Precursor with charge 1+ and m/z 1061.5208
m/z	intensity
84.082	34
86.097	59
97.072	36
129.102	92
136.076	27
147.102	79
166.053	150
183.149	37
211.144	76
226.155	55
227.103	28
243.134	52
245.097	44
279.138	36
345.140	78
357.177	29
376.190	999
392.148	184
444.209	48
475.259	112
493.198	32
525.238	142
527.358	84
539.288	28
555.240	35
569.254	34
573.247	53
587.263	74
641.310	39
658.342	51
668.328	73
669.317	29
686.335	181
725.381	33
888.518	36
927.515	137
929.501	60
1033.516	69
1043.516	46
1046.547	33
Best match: LENSEIPM(ox)I [moderate]; or LESEQVPLM(ox) [very weak]
More than one sequence is compatible with the scan.
Measured neutral mass: 1060.514 Da
Peak identities (first sequence):
imm. L/I	86.097
int. IP-CO	183.149
int. IP	211.144
b2	243.134
int. PM(ox)	245.097
y2	279.138
b3	357.177
y3	376.190
b4	444.209
b5-H2O	555.240
b5	573.247
a6	658.342
b6-H2O	668.328
b6	686.335
p-H2O	1043.516

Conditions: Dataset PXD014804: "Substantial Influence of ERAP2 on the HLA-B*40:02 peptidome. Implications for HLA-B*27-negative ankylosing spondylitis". Source organism: Homo sapiens. Sample details: strain: HMy2.C1R transfected with HLA-B*40:02; material: B lymphoblastoid cells; extract: HLA class I-bound peptides (W6/32 immunoaffinity, acid elution). No protease digestion was performed before the peptides were measured. Which instrument and fragmentation? Q Exactive and HCD.